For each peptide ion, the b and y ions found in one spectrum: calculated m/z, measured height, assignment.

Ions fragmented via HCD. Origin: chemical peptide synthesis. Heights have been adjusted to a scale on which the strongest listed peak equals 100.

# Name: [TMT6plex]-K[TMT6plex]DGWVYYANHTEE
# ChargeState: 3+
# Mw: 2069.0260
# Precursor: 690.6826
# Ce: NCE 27
mz | rel. int. | Annotation
:-: | :-: | :-:
148.060 | 4 | y1
277.103 | 3 | y2
294.218 | 4 | b1++
351.731 | 66 | b2++
378.151 | 13 | y3
380.242 | 6 | b3++
473.282 | 19 | b4++
515.210 | 16 | y4
522.816 | 33 | b5++
587.428 | 1 | b1
604.347 | 42 | b6++
629.253 | 5 | y5
685.879 | 35 | b7++
700.290 | 3 | y6
702.455 | 2 | b2
721.398 | 50 | b8++
778.419 | 100 | b9++
846.949 | 11 | b10++
863.353 | 2 | y7
897.472 | 1 | b11++
945.556 | 1 | b4
1026.416 | 3 | y8
1044.624 | 2 | b5
1368.585 | 2 | y11
1555.831 | 1 | b9
//

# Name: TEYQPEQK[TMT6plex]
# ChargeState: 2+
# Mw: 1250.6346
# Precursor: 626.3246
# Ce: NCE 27
mz | rel. int. | Annotation
:-: | :-: | :-:
231.098 | 23 | b2
365.718 | 21 | y4++
376.276 | 8 | y1
394.161 | 14 | b3
429.748 | 5 | y5++
504.334 | 5 | y2
511.279 | 6 | y6++
522.219 | 14 | b4
633.377 | 4 | y3
730.430 | 100 | y4
858.488 | 4 | y5
1021.552 | 3 | y6
//

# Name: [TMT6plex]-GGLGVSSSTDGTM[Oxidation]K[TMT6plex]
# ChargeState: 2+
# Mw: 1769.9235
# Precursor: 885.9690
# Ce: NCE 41
mz | rel. int. | Annotation
:-: | :-: | :-:
287.192 | 25 | b1
344.213 | 50 | b2
376.276 | 47 | y1
457.297 | 48 | b3
514.319 | 100 | b4
523.311 | 3 | y2
613.387 | 58 | b5
681.380 | 7 | y4
700.419 | 32 | b6
787.451 | 17 | b7
796.407 | 1 | y5
874.483 | 12 | b8
975.531 | 6 | b9
1090.558 | 44 | b10
1147.579 | 7 | b11
1248.627 | 6 | b12
//

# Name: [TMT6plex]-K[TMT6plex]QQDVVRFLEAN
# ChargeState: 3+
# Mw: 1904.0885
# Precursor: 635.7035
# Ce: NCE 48
mz | rel. int. | Annotation
:-: | :-: | :-:
133.061 | 20 | y1
204.098 | 4 | y2
294.218 | 9 | b1++
358.247 | 7 | b2++
422.276 | 5 | b3++
479.790 | 100 | b4++
529.324 | 23 | b5++
578.858 | 12 | b6++
587.428 | 3 | b1
715.487 | 1 | b2
749.394 | 1 | y6
947.531 | 3 | y8
958.572 | 5 | b4
1057.641 | 1 | b5
1156.709 | 1 | b6
//

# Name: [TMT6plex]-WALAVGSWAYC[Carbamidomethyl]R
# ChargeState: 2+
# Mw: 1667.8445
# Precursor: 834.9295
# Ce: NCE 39
mz | rel. int. | Annotation
:-: | :-: | :-:
175.119 | 48 | y1
335.150 | 15 | y2
416.250 | 99 | b1
487.287 | 100 | b2
498.213 | 12 | y3
569.250 | 12 | y4
600.371 | 64 | b3
671.408 | 73 | b4
755.329 | 10 | y5
770.476 | 30 | b5
827.498 | 18 | b6
842.361 | 9 | y6
899.383 | 30 | y7
914.530 | 27 | b7
998.451 | 22 | y8
1069.488 | 32 | y9
1100.609 | 4 | b8
1171.646 | 8 | b9
1182.572 | 26 | y10
1253.609 | 37 | y11
1334.709 | 2 | b10
1494.740 | 3 | b11
//

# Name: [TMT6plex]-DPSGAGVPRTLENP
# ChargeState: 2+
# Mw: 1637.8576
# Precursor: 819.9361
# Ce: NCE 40
mz | rel. int. | Annotation
:-: | :-: | :-:
116.071 | 7 | y1
230.114 | 2 | y2
345.197 | 100 | b1
442.250 | 5 | b2
529.282 | 4 | b3
533.796 | 4 | b9++
586.303 | 5 | b4
640.862 | 2 | b11++
657.341 | 6 | b5
705.383 | 12 | b12++
714.362 | 26 | b6
729.389 | 4 | y6
762.404 | 5 | b13++
813.430 | 34 | b7
826.442 | 8 | y7
982.532 | 4 | y9
1066.584 | 3 | b9
1110.590 | 5 | y11
1197.622 | 21 | y12
1294.675 | 60 | y13
//

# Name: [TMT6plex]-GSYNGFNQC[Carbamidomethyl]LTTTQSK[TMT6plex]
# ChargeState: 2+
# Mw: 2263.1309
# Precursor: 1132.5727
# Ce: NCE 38
mz | rel. int. | Annotation
:-: | :-: | :-:
287.192 | 32 | b1
374.224 | 62 | b2
376.276 | 100 | y1
463.308 | 88 | y2
537.287 | 30 | b3
591.366 | 55 | y3
651.330 | 54 | b4
692.414 | 75 | y4
708.351 | 55 | b5
793.462 | 57 | y5
855.420 | 67 | b6
894.509 | 56 | y6
969.463 | 51 | b7
1007.593 | 38 | y7
1167.624 | 47 | y8
1257.552 | 30 | b9
//

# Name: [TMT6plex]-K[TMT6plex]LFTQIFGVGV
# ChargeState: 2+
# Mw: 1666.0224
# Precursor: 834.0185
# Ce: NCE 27
mz | rel. int. | Annotation
:-: | :-: | :-:
175.108 | 3 | y2
274.176 | 2 | y3
331.198 | 1 | y4
478.266 | 6 | y5
538.847 | 11 | b5++
587.428 | 2 | b1
595.389 | 30 | b6++
668.923 | 39 | b7++
697.434 | 79 | b8++
700.512 | 1 | b2
746.968 | 100 | b9++
775.479 | 28 | b10++
847.581 | 2 | b3
1076.687 | 3 | b5
1189.771 | 6 | b6
1336.839 | 2 | b7
1393.861 | 1 | b8
//

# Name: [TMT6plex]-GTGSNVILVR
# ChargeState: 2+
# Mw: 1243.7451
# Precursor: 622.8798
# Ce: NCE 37
mz | rel. int. | Annotation
:-: | :-: | :-:
175.119 | 100 | y1
274.187 | 8 | y2
287.192 | 9 | b1
387.271 | 7 | y3
388.239 | 5 | b2
445.261 | 4 | b3
500.355 | 5 | y4
532.293 | 7 | b4
646.336 | 79 | b5
745.404 | 91 | b6
857.520 | 14 | y8
858.488 | 57 | b7
958.568 | 8 | y9
971.572 | 30 | b8
1070.641 | 18 | b9
//